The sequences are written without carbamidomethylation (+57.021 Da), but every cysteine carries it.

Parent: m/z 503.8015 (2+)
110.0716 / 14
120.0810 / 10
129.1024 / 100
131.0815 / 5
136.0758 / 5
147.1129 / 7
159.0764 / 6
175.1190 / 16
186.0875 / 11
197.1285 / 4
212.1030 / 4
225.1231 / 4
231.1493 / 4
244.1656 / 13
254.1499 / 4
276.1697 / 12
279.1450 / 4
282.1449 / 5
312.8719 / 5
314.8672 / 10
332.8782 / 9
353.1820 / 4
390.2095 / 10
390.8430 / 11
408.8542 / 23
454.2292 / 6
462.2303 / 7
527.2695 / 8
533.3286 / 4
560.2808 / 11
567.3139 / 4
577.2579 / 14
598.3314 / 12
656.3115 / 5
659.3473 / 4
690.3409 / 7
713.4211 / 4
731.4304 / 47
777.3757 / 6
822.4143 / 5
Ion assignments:
* 147.11 = y1 +K
* 533.33 = y5
* 731.43 = y7 +PT
* 276.17 = b2 +FK
* 129.10 = y1-H2O
* 713.42 = y7-H2O
* 120.08 = F immonium
What it could be: {"FKPTTATLK": "90%"}
Monoisotopic mass: 1005.5859 Da | Error: +2.5 ppm | Backbone bonds with an ion: 3 of 8 | Measured neutral mass: 1005.588 Da

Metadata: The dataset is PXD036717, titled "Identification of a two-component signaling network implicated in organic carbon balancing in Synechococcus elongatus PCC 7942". This sample is of Synechococcus elongatus PCC 7942 = FACHB-805 origin. APEX2 proximity labeling with biotin phenol and H2O2, streptavidin enrichment, SDS-PAGE, in-gel trypsin digestion; nanoLC C18 with Easy-nLC 1000, Q Exactive, top-15 DDA with HCD. Experimental condition: strain: PCC 7942; material: cells; genotype: sucrose export strain (CscB-SPS); extract: streptavidin-enriched biotinylated proteins; comparison: ManS-APEX2 bait versus parent strain without fusion. Enzyme: trypsin. MS/MS acquired on Q Exactive. The peak lists were processed by MaxQuant, which moves fragments of known charge to their 1+ m/z.